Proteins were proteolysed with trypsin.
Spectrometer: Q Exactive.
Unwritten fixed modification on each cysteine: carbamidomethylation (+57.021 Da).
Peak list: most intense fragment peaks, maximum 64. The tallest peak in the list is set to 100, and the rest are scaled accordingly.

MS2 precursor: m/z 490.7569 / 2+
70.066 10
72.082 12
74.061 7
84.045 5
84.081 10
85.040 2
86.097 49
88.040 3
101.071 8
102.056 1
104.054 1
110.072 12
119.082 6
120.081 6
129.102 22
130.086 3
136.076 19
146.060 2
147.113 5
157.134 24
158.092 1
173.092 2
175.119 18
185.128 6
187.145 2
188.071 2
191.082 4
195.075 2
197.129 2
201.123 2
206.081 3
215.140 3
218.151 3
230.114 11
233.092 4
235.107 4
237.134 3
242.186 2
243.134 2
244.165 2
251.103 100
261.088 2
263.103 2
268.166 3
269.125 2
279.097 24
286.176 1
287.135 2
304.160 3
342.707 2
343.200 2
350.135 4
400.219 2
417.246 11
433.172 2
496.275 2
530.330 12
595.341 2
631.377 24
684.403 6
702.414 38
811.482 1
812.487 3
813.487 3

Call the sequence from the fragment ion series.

The precursor at m/z 490.7569, charge 2+, has a neutral mass of 979.499 Da.

y fragments, read from the C-terminus, starting with one water and one proton (19.018):
y1 175.119: +156.101 = R
y2 304.160: +129.041 = E
y3 417.246: +113.086 = L/I
y4 530.330: +113.084 = L/I
y5 631.377: +101.047 = T
y6 702.414: +71.037 = A
How far from the last y ion to MH+? 278.09 = a gap that may be D + Y, or F + M, or M + M(+15.99) (this step gives no order)

b fragments, read from the N-terminus, starting with one proton (1.007):
b2 279.097: +278.090 = a gap that may be D + Y, or F + M, or M + M(+15.99) (this step gives no order)
b3 350.135: +71.038 = A

From these steps alone: [gap 278.090]ATLLER. L = Leu or Ile.

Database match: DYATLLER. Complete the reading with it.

278.090 = DY (calculated 278.090)
Total: 979.497 Da calculated, 979.499 Da from the precursor.

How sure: 0.99
Peaks accounted for:
m/z 175.119: y1
m/z 304.160: y2
m/z 417.246: y3
m/z 530.330: y4
m/z 631.377: y5
m/z 702.414: y6
m/z 279.097: b2
m/z 350.135: b3
m/z 158.092: y1-NH3
m/z 287.135: y2-NH3
m/z 400.219: y3-NH3
m/z 684.403: y6-H2O
m/z 342.707: y6-H2O++
m/z 343.200: y6-NH3++
m/z 261.088: b2-H2O
m/z 433.172: b4-H2O
m/z 88.040: a1
m/z 251.103: a2
m/z 173.092: int. AT
m/z 187.145: int. TL-CO
m/z 197.129: int. TL-H2O
m/z 215.140: int. TL
m/z 235.107: int. YA
m/z 243.134: int. LE
m/z 268.166: int. ATL-H2O
m/z 286.176: int. ATL
m/z 74.061: immonium T
m/z 84.045: immonium E-H2O
m/z 86.097: immonium L/I
m/z 102.056: immonium E
m/z 136.076: immonium Y